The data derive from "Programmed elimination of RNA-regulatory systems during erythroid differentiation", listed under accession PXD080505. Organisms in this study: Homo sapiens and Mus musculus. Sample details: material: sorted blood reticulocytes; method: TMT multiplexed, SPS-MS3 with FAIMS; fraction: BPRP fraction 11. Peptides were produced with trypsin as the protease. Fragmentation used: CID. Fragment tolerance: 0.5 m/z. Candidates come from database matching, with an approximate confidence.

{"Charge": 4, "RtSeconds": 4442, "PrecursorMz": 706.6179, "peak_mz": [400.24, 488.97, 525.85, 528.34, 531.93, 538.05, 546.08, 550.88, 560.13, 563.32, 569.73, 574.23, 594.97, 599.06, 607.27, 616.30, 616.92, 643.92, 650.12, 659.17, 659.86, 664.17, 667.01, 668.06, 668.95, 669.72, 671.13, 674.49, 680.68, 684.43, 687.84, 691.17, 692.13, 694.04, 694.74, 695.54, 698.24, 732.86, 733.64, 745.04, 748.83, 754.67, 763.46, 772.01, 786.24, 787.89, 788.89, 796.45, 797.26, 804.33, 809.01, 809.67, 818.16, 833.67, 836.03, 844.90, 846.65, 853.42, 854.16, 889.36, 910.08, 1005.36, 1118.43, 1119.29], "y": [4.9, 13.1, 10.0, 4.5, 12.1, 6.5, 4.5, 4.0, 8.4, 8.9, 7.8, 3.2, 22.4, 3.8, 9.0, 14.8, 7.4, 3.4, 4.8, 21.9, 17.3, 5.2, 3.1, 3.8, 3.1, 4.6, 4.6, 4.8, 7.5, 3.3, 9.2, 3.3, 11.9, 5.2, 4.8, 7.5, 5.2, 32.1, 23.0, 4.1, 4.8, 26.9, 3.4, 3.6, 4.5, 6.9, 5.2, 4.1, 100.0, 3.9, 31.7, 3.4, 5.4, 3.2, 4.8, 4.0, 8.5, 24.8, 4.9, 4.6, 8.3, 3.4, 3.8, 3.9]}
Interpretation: GTQLYEANQLLQFENNAEDLK(tmt)R (99%)
Elemental formula: C120[13C]4H196N33[15N]O41
Theoretical neutral mass: 2822.4402 Da
Mass error: +0.8 ppm
Bond coverage: 11 of 21
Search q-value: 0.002
From protein: Spectrin alpha chain, erythrocytic 1 (Spta1, P08032)
Residues: 678-699
Protein's organism: Mus musculus
Matched peaks: 563.32 (b5 or y12-H2O+++); 594.97 (y8++); 607.27 (b11-H2O++ or y13+++); 616.30 (b11++); 659.17 (y9++); 687.84 (y15+++); 692.13 (b6); 732.86 (y10++); 754.67 (y17+++); 797.26 (y11++); 809.01 (y18+++ or b14-H2O++); 846.65 (y19+++); 853.42 (y12++); 889.36 (y5); 910.08 (y13++); 1005.36 (b9); 1118.43 (b10)